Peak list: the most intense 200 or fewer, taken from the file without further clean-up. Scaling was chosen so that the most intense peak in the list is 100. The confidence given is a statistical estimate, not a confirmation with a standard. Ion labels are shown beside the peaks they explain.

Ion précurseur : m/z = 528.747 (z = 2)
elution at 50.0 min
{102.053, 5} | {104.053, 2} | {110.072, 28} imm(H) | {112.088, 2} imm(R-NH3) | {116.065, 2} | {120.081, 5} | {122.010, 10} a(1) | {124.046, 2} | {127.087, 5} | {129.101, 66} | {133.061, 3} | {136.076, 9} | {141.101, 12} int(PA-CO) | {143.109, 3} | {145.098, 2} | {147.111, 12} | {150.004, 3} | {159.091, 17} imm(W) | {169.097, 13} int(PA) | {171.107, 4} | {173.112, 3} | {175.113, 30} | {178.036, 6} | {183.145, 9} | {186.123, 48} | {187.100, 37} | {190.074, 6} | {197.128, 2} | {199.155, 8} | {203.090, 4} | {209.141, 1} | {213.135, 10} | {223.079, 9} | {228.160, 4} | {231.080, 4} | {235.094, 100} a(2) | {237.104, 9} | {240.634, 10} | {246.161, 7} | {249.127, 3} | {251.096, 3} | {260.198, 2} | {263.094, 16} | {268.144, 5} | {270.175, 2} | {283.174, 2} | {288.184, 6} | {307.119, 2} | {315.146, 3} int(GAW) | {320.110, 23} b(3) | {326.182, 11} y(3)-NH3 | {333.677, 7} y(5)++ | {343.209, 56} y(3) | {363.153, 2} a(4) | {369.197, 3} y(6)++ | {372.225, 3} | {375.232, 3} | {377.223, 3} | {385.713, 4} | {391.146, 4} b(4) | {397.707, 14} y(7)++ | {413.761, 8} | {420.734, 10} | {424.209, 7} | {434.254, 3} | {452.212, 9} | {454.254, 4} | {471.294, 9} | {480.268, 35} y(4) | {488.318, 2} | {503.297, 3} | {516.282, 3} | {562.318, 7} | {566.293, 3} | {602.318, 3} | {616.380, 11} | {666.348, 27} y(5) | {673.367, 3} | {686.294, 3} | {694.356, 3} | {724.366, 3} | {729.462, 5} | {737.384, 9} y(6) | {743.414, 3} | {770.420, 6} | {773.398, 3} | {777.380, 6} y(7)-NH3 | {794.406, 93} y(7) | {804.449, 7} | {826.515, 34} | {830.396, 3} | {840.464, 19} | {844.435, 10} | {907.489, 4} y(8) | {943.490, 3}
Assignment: C[Methylthio]IGAWHPAR, probability 99%
Molecular formula: C46H69N15O10S2 | Calculated monoisotopic mass: 1055.4793 Da | Share of listed intensity explained: 46% | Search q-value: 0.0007 | Termini: one end was not made by the enzyme | Order not fixed by the main ion series: P7-R9

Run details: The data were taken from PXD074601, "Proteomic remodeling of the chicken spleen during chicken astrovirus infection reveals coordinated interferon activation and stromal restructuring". Sample: Gallus gallus. Sample details: strain: specific-pathogen-free White Leghorn; material: spleen; time: 4 days post-infection. The protein sample was treated with trypsin for digestion. These spectra were measured on Q Exactive.